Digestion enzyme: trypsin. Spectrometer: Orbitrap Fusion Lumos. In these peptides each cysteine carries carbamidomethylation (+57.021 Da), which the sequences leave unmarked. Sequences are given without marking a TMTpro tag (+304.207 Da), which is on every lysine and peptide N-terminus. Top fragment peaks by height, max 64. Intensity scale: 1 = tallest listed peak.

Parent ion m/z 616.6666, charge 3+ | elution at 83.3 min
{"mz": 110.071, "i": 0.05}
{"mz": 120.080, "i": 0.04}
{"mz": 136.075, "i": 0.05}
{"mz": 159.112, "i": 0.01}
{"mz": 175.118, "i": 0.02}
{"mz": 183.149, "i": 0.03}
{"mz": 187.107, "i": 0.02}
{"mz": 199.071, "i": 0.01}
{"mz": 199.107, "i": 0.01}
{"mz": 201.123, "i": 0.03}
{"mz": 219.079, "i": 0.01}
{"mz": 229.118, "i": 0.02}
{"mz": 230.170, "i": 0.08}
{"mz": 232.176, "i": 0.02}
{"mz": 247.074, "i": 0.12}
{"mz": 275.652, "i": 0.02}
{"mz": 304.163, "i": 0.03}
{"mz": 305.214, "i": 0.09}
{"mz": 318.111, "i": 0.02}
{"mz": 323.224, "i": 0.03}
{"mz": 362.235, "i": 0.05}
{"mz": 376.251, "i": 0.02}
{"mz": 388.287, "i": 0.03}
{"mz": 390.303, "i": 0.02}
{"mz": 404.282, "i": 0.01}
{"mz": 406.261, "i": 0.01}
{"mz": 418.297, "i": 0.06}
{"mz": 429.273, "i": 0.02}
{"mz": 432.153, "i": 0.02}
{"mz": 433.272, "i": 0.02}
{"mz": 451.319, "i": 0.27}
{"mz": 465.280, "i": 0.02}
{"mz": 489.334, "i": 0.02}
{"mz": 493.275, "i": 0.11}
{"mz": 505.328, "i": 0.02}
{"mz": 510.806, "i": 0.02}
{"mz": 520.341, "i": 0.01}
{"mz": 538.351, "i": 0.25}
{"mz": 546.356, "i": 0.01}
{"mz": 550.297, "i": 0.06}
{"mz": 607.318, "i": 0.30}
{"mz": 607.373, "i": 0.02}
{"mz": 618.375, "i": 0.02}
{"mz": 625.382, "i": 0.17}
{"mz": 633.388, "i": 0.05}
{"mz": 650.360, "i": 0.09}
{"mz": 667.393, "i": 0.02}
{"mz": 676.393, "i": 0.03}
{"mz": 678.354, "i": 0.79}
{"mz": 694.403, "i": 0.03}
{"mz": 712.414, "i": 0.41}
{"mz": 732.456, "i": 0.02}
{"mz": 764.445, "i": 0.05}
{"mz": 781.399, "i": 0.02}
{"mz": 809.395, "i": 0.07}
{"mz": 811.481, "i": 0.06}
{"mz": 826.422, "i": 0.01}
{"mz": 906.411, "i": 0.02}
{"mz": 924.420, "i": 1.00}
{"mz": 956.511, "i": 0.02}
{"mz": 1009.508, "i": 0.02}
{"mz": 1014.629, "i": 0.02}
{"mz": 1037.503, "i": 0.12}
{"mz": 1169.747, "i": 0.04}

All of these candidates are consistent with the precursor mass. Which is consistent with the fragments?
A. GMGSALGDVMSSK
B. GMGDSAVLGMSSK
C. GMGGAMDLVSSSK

Option C. The counts of b and y ions that match are 7 for A, 7 for B and 13 for C.

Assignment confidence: 99%
Ion assignments: 159.112 = internal-VS-CO, 187.107 = internal-VS, 201.123 = internal-DL-CO, 219.079 = internal-MD-CO, 229.118 = internal-DL, 247.074 = internal-MD, 305.214 = tag ion, 318.111 = internal-AMD, 362.235 = b1, 451.319 = y1, 465.280 = a2, 493.275 = b2, 520.341 = y2-H2O, 538.351 = y2, 550.297 = b3, 607.318 = b4, 607.373 = y3-H2O, 625.382 = y3, 650.360 = a5, 678.354 = b5, 694.403 = y4-H2O, 712.414 = y4, 781.399 = a6, 809.395 = b6, 811.481 = y5, 906.411 = b7-H2O, 924.420 = b7, 1009.508 = a8, 1037.503 = b8